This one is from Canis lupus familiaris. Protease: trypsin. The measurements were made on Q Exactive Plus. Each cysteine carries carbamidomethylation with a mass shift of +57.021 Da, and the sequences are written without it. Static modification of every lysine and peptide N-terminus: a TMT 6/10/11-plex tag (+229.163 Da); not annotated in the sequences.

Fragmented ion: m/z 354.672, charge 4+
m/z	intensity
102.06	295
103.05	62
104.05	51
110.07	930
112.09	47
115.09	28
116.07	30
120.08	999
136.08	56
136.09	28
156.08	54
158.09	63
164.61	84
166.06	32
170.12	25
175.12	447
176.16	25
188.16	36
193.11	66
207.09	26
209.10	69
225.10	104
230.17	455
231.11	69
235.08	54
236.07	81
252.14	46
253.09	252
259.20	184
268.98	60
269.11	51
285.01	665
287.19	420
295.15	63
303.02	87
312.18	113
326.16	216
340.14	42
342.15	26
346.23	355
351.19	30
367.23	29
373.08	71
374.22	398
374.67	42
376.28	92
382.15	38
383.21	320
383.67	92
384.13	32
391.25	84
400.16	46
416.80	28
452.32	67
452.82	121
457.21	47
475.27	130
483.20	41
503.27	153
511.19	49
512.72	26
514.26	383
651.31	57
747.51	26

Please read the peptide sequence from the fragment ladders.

The precursor at m/z 354.672 with charge 4+ has a neutral mass of 1414.659 Da.

For the y series, read from the C-terminus and start from water plus a proton (19.018):
y1 175.12: +156.10 = R
y2 312.18: +137.06 = H
y3 383.21: +71.03 = A
y4 514.26: +131.05 = M
y5 651.31: +137.05 = H
What remains between the final y ion and the whole peptide (MH+)? 764.36 = unidentified residues

Starting from a proton (1.007), the b series reads from the N-terminus:
b1 287.19: +286.18 = G with the terminal +229.16
b2 374.22: +87.03 = S
b3 503.27: +129.05 = E

Across the two ladders, b 503.27 to the complement of y 651.31: 262.09 = maybe D + F, or M + M; order not shown

These singly charged ions give only part of the sequence: GSE<262.09>HMAHR.

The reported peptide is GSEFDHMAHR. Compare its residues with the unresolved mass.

The gap of 262.09 is FD, calculated 262.095.
The whole peptide comes to 1414.661 Da, against 1414.659 measured.

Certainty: very high, 99%
Labelled peaks: 102.06: imm(E), 104.05: imm(M), 110.07: imm(H), 112.09: imm(R-NH3), 120.08: imm(F), 158.09: y1-NH3, 175.12: y1, 209.10: internal-AH, 225.10: internal-DH-CO, 230.17: whole tag, 253.09: internal-DH, 259.20: a1, 269.11: internal-HM, 287.19: b1, 295.15: y2-NH3, 312.18: y2, 326.16: y5^2, 340.14: internal-HMA, 346.23: a2, 374.22: b2, 374.67: y6-H2O^2, 383.21: y3, 383.67: y6^2, 384.13: internal-DHM, 400.16: internal-FDH, 457.21: y7^2, 475.27: a3, 503.27: b3, 512.72: y8-H2O^2, 514.26: y4, 651.31: y5